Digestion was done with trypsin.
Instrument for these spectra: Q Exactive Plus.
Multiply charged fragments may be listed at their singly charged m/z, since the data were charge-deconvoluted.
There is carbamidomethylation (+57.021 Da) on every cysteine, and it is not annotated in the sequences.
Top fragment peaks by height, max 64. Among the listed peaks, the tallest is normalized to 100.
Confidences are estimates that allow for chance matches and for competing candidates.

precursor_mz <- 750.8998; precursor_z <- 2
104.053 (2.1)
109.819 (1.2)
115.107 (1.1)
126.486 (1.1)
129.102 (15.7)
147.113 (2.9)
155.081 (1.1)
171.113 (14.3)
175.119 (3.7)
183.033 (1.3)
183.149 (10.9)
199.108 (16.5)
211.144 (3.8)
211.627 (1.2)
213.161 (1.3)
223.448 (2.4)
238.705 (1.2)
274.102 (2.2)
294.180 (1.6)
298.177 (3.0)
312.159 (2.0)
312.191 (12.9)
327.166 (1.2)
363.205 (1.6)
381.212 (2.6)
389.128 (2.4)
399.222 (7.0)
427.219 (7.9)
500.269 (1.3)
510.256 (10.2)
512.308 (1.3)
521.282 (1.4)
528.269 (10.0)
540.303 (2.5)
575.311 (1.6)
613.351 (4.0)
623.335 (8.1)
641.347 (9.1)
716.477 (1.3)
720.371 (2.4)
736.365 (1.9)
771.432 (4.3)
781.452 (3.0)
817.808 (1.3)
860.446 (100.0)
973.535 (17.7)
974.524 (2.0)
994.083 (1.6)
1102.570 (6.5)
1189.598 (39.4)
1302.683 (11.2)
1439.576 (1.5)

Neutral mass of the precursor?
1499.785 Da, calculated as (m/z − 1.00728) × 2.

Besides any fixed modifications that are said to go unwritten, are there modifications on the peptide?
Nope.

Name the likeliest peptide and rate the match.
1) TPISELPSTSEIAR (prob. 99%)

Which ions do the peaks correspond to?
y(1) = 175.119, y(5) = 575.311, y(8) = 860.446, y(9) = 973.535, y(10) = 1102.570, y(11) = 1189.598, y(12) = 1302.683, b(2) = 199.108, b(3) = 312.191, b(4) = 399.222, b(5) = 528.269, b(6) = 641.347, b(3)-H2O = 294.180, b(4)-H2O = 381.212, b(5)-H2O = 510.256, b(6)-H2O = 623.335, a(2) = 171.113, a(5) = 500.269, a(6) = 613.351, internal-PI-CO = 183.149, internal-PI = 211.144, internal-PIS = 298.177, internal-PISE = 427.219, internal-PISEL = 540.303

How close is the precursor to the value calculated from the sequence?
With a calculated m/z of 750.8988, the error comes to +1.3 ppm.

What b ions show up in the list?
b2, b3, b4, b5 and b6.

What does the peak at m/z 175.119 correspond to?
The signal at m/z 175.119 corresponds to y(1), namely the last residue (R), charge 1+.

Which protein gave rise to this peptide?
Type II methyltransferase (NVIE_015440, A0A060HJV2), residues 197 to 210.